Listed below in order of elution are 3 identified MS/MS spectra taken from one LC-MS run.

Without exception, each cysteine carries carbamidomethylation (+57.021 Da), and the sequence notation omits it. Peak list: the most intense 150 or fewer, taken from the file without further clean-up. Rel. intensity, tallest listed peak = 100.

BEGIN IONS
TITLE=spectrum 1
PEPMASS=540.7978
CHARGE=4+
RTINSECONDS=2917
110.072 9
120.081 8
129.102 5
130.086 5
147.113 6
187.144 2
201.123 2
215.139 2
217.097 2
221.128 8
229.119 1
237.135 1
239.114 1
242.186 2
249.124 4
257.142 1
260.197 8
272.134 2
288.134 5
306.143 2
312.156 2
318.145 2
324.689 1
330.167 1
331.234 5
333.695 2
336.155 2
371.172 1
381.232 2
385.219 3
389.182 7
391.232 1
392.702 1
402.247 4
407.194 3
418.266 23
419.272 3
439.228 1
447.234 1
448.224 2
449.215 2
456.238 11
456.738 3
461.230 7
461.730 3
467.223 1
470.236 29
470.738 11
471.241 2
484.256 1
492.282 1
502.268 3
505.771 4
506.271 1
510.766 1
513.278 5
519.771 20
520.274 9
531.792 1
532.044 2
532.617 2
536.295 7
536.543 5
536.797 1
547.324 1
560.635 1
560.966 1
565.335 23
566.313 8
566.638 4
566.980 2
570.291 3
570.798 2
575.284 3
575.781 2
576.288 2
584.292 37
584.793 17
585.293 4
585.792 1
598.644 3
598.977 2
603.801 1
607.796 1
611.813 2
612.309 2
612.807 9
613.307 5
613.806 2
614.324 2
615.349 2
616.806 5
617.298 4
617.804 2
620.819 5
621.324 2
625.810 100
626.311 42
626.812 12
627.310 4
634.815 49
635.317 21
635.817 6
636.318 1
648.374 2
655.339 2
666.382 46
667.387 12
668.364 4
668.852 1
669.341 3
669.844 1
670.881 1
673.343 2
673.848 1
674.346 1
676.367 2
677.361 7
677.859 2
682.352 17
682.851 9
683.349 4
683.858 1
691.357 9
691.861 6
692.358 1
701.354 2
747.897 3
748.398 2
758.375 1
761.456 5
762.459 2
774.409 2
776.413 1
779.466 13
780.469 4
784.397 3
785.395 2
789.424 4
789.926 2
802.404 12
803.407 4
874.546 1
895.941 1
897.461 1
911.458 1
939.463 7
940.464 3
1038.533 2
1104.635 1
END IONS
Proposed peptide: RDLQTSTHVETLLTFSALK (prob. 0.99)
Peak labels: b11-18^2+ (625.81), b11^2+ (634.82), y6 (666.38), b11-18^2+ iso1 (626.31), b10^2+ (584.29), b8^2+ (470.24), y5 (565.34), y4 (418.27), b11^2+ iso1 (635.32), b9^2+ (519.77), b12-18^2+ (682.35), b10^2+ iso1 (584.79), y7 (779.47), b11-18^2+ iso2 (626.81), b7 (802.40), y6 iso1 (667.39), b8^2+ iso1 (470.74), b12^2+ (691.36), b9^2+ iso1 (520.27), b12-18^2+ iso1 (682.85), immonium H (110.07), immonium F (120.08), internal TF-28 (221.13), y2 (260.20), b8 (939.46), b8-18^2+ (461.23), p-18^4+ (536.30), b12^2+ iso1 (691.86), y1 (147.11), b11^2+ iso2 (635.82), y7-18 (761.46), p-17^4+ (536.54), y3 (331.23), y1-18 (129.10), b4 (513.28), internal FSA-18 (288.13), y1-17 (130.09), b10^2+ iso2 (585.29), b12-18^2+ iso2 (683.35), internal TF (249.12), b14-18^2+ (789.42), b11-18^2+ iso3 (627.31), b7 iso1 (803.41), y7 iso1 (780.47), y4 iso1 (419.27), b7-18 (784.40), b8 iso1 (940.46), b3 (385.22), b8-18^2+ iso1 (461.73), b13^2+ (747.90), internal TFSA (407.19), b10-18^2+ (575.28), b6 (701.35), b2 (272.13), internal TFS-18 (318.15), b14^3+ (532.62), internal FSA (306.14), internal TL-28 (187.14), y6^2+ (333.70), y6-18 (648.37), b14-18^2+ iso1 (789.93), b5 (614.32), internal VET-18 (312.16), b8^2+ iso2 (471.24), internal TL (215.14), b10-18^2+ iso1 (575.78), internal TFS (336.16), b7-18 iso1 (785.40), b13^2+ iso1 (748.40), y7-18^2+ (381.23), b9 (1038.53), b10-18^2+ iso2 (576.29), y4-17^2+ (201.12), a7 (774.41), y2-18 (242.19), y7-18 iso1 (762.46), internal HV (237.14), b12^2+ iso2 (692.36), b7-18^2+ (392.70), y5-18 (547.32), p-17^4+ iso1 (536.80), y10-18 (1104.64), internal TH (239.11), internal VET (330.17), y6-18^2+ (324.69), b11^2+ iso3 (636.32), b10^2+ iso3 (585.79), internal DL (229.12), y8-18 (874.55), b4^2+ (257.14), b9-18^2+ (510.77), y12-18^2+ (670.88), internal THVE (467.22)

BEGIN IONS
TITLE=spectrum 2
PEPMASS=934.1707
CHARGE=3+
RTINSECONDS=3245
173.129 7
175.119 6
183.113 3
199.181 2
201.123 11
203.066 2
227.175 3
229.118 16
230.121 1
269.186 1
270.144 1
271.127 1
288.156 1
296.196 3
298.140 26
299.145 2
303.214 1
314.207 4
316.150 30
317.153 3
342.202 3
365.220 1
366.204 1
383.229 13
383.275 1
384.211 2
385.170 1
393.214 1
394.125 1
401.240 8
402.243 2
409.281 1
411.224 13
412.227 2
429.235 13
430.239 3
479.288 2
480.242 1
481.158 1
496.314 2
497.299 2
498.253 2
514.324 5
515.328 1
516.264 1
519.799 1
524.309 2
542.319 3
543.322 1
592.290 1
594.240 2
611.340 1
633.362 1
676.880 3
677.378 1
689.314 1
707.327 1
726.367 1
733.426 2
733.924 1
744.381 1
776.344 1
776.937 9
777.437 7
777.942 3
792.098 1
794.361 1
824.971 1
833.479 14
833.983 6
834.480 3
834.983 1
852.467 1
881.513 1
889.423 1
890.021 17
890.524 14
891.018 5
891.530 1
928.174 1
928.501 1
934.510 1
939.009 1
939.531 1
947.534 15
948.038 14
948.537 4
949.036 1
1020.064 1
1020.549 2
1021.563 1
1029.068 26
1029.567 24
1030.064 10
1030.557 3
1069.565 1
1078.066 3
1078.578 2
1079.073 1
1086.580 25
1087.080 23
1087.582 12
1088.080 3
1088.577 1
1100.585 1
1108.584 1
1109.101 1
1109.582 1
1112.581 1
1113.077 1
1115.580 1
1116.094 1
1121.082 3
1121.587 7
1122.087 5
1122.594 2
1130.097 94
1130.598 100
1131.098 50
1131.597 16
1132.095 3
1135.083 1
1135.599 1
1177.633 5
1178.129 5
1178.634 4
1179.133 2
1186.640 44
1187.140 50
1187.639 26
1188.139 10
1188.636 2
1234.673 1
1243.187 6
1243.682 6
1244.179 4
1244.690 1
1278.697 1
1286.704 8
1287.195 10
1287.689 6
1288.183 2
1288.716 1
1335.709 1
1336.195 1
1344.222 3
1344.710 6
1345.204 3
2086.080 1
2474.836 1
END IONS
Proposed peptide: LDSLLSDYDILSLSNIQQHSVRKR (prob. 0.99)
Peak labels: y19^2+ iso1 (1130.60), y19^2+ (1130.10), y19^2+ iso2 (1131.10), y20^2+ iso1 (1187.14), y20^2+ (1186.64), b3 (316.15), b3-18 (298.14), y17^2+ (1029.07), y20^2+ iso2 (1187.64), y18^2+ (1086.58), y17^2+ iso1 (1029.57), y18^2+ iso1 (1087.08), y15^2+ (890.02), y19^2+ iso3 (1131.60), b2 (229.12), y16^2+ (947.53), y14^2+ (833.48), y15^2+ iso1 (890.52), y16^2+ iso1 (948.04), b4-18 (411.22), b4 (429.24), y6-17^2+ (383.23), y18^2+ iso2 (1087.58), a2 (201.12), y17^2+ iso2 (1030.06), y22^2+ iso1 (1287.20), y20^2+ iso3 (1188.14), y13^2+ (776.94), a4 (401.24), y22^2+ (1286.70), y13^2+ iso1 (777.44), y19-17^2+ (1121.59), y21^2+ (1243.19), y21^2+ iso1 (1243.68), y14^2+ iso1 (833.98), y22^2+ iso2 (1287.69), y1 (175.12), y19-17^2+ iso1 (1122.09), a5 (514.32), y15^2+ iso2 (891.02), y20-18^2+ iso1 (1178.13), y20-18^2+ (1177.63), y20-18^2+ iso2 (1178.63), y16^2+ iso2 (948.54), y5-18^2+ (314.21), y21^2+ iso2 (1244.18), y18-17^2+ (1078.07), y18^2+ iso3 (1088.08), y23^2+ (1344.22), b3 iso1 (317.15), y17^2+ iso3 (1030.56), b5 (542.32), y19-18^2+ (1121.08), y14^2+ iso2 (834.48), internal LL (227.18), b4 iso1 (430.24), internal DIL (342.20), y13^2+ iso2 (777.94), y11^2+ (676.88), b3-18 iso1 (299.15), b5-18 (524.31), internal DS (203.07), y12^2+ (733.43), y19-17^2+ iso2 (1122.59), internal LL-28 (199.18), y22^2+ iso3 (1288.18), y17-17^2+ (1020.55), y20-18^2+ iso3 (1179.13), b4-18 iso1 (412.23), a4 iso1 (402.24), y16^2+ iso3 (949.04), y12^2+ iso1 (733.92), internal DYD (394.13), b6-18 (611.34), y11^2+ iso1 (677.38), y15-17^2+ (881.51), p-18^3+ (928.17), p-18^3+ iso1 (928.50), y21^2+ iso3 (1244.69), y10^2+ (633.36), internal SDYD (481.16), a3 (288.16), y2 (303.21), y14-17^2+ (824.97), a5 iso1 (515.33), b2 iso1 (230.12), y8^2+ (519.80), y21-17^2+ (1234.67), b7-18 (726.37), y14^2+ iso3 (834.98), y17-18^2+ (1020.06), b7 (744.38), b5 iso1 (543.32), b8-18 (889.42)

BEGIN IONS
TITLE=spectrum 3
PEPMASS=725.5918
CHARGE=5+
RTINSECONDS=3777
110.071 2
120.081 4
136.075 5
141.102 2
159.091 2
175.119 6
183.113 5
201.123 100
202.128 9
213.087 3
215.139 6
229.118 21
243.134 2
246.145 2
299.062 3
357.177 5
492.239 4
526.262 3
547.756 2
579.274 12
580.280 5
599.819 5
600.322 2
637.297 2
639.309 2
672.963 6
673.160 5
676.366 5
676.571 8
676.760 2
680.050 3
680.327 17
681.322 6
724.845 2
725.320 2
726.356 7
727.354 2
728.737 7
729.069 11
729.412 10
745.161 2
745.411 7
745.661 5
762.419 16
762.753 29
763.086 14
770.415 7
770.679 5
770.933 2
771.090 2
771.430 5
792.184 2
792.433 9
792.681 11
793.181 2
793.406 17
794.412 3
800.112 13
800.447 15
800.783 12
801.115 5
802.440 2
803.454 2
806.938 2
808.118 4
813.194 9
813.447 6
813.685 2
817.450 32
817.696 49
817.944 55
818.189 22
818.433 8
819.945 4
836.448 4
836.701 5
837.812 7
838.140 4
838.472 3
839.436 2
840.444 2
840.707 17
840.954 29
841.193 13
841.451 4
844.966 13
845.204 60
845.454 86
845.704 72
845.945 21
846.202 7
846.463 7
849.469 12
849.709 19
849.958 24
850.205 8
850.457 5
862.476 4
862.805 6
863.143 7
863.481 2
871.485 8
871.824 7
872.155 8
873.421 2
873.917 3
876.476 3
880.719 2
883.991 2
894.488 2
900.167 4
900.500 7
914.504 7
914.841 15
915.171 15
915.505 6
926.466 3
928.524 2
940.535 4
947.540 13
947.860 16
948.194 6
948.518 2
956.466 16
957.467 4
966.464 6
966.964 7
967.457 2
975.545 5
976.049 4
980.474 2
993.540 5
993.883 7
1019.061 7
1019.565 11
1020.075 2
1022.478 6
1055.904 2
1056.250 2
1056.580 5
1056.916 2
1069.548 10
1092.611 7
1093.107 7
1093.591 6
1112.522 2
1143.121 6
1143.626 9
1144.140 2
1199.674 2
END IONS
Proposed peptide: DLQTSTHVETLLTFSALKRHFKLYLTSSTER selected as M+1 (prob. 0.90)
Peak labels: a2 (201.12), y19^3+ iso1 (762.75), b2 (229.12), y6 (680.33), y7 (793.41), y19^3+ (762.42), y8 (956.47), y23^3+ iso1 (914.84), y23^3+ iso2 (915.17), y20^3+ iso1 (800.45), y19^3+ iso2 (763.09), y20^3+ (800.11), y24^3+ (947.54), y20^3+ iso2 (800.78), y5 (579.27), y17^2+ iso1 (1019.57), y18^3+ iso1 (729.07), y9 (1069.55), y19^2+ iso1 (1143.63), a2 iso1 (202.13), y22^3+ iso2 (872.16), y22^3+ (871.49), y23^3+ (914.50), y17^2+ (1019.06), y22^3+ iso1 (871.82), y18^3+ (728.74), y18^2+ iso1 (1093.11), y21^3+ (837.81), y18^2+ (1092.61), y19^2+ (1143.12), y23^3+ iso3 (915.51), y1 (175.12), y16^2+ (975.55), b3 (357.18), y20^3+ iso3 (801.12), y5 iso1 (580.28), immonium Y (136.08), b18^2+ (993.54), y8 iso1 (957.47), immonium F (120.08), y16^2+ iso1 (976.05), y21^3+ iso1 (838.14), y4 (492.24), y7 iso1 (794.41), y21^3+ iso2 (838.47), y27^3+ (1055.90), immonium H (110.07), y20^2+ (1199.67), b10-18^2+ (547.76), b10 (1112.52), y17^2+ iso2 (1020.08)

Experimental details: Organism of origin: Homo sapiens. The proteins were cleaved with trypsin. Note that fragmentation was by HCD.